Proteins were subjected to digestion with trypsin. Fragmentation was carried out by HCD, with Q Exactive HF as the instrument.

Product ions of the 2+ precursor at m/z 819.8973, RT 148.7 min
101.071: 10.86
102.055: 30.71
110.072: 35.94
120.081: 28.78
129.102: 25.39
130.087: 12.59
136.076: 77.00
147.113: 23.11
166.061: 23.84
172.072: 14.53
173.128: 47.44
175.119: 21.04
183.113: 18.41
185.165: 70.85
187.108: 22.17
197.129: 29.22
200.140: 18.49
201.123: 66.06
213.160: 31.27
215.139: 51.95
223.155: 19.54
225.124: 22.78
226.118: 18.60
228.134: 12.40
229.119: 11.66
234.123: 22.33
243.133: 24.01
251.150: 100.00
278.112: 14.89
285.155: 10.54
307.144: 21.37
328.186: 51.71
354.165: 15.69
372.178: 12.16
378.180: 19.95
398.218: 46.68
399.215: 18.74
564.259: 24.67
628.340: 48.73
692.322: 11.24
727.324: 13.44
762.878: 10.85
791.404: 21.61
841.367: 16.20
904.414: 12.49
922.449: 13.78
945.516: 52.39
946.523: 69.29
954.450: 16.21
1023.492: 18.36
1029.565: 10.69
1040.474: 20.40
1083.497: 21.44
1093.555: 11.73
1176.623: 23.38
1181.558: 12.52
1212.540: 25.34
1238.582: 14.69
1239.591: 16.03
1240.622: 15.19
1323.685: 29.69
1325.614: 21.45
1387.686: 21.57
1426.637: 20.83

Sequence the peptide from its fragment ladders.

Precursor m/z = 819.8973, charge = 2+, neutral mass = 1637.780 Da.

y series, read from the C-terminus, beginning at water plus a proton (19.018):
y1 147.113: +128.095 = K
y2 307.144: +160.031 = C(+57.02)
y3 378.180: +71.036 = A
y4 564.259: +186.079 = W
y5 727.324: +163.065 = Y
y6 841.367: +114.043 = N
y7 954.450: +113.083 = L/I
y8 1083.497: +129.047 = E
y9 1212.540: +129.043 = E
y11 1426.637: +214.097 = a mass that would fit D + V
Last y -> MH+ (whole peptide): 212.15 = a mass that would fit L/I + V

We read the b series from the N-terminus, starting from a proton (1.007):
b2 213.160: +212.153 = a mass that would fit L/I + V
b3 328.186: +115.026 = D

Given the precursor mass, the b ion at 328.186 and the y ion at 1212.540 break bonds that are 99.07 apart: V

The steps fix {212.153}DVEELNYWAC[Carbamidomethyl]K, where a mass stands for residues that they leave open. I and L are not distinguished.

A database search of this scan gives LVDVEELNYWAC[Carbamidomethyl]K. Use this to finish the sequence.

LV accounts for the 212.153 gap (calc. 212.152).
Peptide mass: 1637.776 Da (calculated).

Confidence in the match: 0.99
Assignments:
102.06 → Imm-E
129.10 → y1-18
130.09 → y1-17
136.08 → Imm-Y
147.11 → y1
185.17 → a2
213.16 → b2
307.14 → y2
328.19 → b3
354.17 → int EEL-18
372.18 → int EEL
378.18 → y3
564.26 → y4
727.32 → y5
841.37 → y6
954.45 → y7
1083.50 → y8
1212.54 → y9
1426.64 → y11